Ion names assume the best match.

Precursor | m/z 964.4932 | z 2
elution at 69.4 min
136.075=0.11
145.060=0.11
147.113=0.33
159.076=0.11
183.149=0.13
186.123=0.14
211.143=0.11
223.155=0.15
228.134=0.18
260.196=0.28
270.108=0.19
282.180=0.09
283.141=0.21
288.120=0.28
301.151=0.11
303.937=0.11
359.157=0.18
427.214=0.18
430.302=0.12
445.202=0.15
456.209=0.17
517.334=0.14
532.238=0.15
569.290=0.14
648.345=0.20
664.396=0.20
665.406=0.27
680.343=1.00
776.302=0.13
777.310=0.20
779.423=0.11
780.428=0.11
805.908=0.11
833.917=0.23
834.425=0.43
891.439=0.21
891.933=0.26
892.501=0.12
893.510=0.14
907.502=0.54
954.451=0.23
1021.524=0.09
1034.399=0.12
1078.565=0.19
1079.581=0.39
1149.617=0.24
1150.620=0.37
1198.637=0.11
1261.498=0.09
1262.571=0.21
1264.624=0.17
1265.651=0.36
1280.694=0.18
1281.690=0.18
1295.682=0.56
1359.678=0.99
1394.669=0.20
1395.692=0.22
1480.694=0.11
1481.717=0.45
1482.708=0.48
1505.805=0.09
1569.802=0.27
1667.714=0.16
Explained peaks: y1 +K = 147.113, y12 = 1359.678, y12²⁺ = 680.343, y14 +PL = 1569.802, b2 +AS = 159.076, b3 +E = 288.120, b4 +A = 359.157, b5 +P = 456.209, b6 +L = 569.290, y11-CH4SO = 1198.637, y12-CH4SO = 1295.682, y12-CH4SO²⁺ = 648.345, b3-H2O = 270.108, internal APL = 282.180
Possible sequences: {"ASEAPLPPDSLNIM[Oxidation]DITK": "90%"}
Modified residues: oxidation on M14
Elemental formula: C83H138N20O30S
Intensity explained: 32%
Bonds covered: 6 of 17
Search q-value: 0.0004
From protein: Titin (Ttn, A2ASS6)
Position in protein: 22750-22767
Protein's organism: Mus musculus
Further peaks fit a co-eluting peptide: SGDGKSEDAGELDFSGLLK (2+), giving b2 = 145.060, y2 = 260.196, y4 = 430.302, b5 = 445.202, y5 = 517.334, b6 = 532.238, b8 = 776.302, y11 = 1149.617

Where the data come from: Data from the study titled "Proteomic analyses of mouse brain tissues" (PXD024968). This sample is of Mus musculus origin. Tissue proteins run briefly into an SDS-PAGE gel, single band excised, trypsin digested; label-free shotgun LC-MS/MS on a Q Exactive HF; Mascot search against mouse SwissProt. The proteins had been digested by trypsin. The instrument in this experiment was Q Exactive HF; ions were fragmented by HCD.